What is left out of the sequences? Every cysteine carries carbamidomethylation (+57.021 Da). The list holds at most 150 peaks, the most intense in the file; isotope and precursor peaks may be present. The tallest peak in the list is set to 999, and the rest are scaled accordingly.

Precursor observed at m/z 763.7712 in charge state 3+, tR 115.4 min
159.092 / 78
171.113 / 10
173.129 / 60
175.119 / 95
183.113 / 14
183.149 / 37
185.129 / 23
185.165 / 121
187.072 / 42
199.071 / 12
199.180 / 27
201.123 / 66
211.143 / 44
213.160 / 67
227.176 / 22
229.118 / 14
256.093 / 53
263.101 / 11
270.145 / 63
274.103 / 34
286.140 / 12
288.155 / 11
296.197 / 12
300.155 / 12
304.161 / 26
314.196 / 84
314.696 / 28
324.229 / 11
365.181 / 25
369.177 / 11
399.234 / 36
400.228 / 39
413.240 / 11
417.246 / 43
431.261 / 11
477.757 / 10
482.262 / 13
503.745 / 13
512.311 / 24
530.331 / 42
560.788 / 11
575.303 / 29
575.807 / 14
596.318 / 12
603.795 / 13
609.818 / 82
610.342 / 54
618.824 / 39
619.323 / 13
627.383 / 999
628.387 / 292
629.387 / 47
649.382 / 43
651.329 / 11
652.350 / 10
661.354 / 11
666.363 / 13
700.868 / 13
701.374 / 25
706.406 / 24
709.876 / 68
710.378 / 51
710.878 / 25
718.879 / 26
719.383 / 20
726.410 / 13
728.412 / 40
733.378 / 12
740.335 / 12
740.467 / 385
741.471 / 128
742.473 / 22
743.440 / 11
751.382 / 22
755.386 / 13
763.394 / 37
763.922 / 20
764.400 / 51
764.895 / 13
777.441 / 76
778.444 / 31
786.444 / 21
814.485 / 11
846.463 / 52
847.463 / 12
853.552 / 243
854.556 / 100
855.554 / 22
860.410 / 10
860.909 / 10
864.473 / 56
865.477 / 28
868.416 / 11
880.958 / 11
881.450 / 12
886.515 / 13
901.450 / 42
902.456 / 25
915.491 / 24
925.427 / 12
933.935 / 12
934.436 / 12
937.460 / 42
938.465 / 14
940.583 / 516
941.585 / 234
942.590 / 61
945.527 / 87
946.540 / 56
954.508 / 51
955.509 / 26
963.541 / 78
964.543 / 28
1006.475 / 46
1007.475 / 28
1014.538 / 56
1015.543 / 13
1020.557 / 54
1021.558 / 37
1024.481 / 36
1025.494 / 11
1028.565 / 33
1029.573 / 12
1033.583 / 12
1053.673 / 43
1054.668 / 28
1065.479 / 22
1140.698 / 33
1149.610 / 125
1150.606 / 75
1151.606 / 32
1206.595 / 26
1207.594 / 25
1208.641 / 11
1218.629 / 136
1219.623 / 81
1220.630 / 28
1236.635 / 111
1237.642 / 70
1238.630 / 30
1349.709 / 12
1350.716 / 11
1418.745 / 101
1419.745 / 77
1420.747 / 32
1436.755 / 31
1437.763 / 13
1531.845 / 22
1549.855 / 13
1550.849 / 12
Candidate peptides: no confident match

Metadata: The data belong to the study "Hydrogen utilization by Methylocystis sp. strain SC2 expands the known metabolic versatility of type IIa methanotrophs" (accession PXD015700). Source species: Methylocystis hydrogenophila. The sample: strain: SC2; material: cells. Enzymatic digestion was performed using trypsin. Data were collected on Q Exactive.